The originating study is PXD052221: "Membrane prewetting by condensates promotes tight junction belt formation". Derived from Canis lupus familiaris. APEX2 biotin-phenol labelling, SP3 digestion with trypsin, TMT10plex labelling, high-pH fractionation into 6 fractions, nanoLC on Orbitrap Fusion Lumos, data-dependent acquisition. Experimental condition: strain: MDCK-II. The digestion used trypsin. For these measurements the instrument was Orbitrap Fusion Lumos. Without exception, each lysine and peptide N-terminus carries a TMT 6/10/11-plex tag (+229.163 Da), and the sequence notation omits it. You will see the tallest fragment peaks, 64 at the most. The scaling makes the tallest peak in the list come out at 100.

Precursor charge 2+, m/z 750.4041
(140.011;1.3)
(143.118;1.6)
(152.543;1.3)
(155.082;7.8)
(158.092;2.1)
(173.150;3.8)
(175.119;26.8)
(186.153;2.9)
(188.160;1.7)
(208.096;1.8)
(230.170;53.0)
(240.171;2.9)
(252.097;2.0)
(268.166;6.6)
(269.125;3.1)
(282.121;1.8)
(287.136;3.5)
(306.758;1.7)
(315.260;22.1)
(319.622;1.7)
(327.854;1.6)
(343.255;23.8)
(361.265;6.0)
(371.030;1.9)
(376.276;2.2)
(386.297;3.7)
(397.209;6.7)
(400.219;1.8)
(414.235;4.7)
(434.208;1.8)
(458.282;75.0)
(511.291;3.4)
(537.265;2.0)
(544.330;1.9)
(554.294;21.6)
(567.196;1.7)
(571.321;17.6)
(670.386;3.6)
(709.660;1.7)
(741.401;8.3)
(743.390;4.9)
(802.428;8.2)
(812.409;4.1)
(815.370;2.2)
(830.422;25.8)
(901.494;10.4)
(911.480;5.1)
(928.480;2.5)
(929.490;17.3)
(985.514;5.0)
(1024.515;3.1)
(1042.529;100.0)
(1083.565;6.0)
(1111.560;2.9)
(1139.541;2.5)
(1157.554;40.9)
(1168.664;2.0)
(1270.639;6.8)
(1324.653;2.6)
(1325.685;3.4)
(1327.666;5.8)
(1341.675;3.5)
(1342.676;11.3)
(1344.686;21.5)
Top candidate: IN[+0.9840]GGGGGSVPGIER [confident]
Calculated mass: 1498.7943 Da
Mass error: -0.4 ppm
Cleavages seen: 9 of 13
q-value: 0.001
Observed mass: 1498.794 Da
Stretches of unproven order: P10-G11, I12-E13
Annotation:
1042.53	y(12)
458.28	b(2)
230.17	whole tag
1157.55	y(13)
175.12	y(1)
830.42	b(8)
343.26	b(1)
315.26	a(1)
554.29	y(5)-NH3
571.32	y(5)
929.49	b(9)
901.49	a(9)
741.40	p-H2O^2
802.43	a(8)
155.08	internal PG
397.21	internal PGIE
268.17	internal PGI
1083.57	b(11)
911.48	b(9)-H2O
985.51	y(11)
743.39	b(7)
812.41	b(8)-H2O
670.39	y(6)
287.14	y(2)-NH3
1325.69	b(13)
1024.52	y(12)-H2O
928.48	y(10)
1139.54	y(13)-H2O
158.09	y(1)-NH3
400.22	y(3)-NH3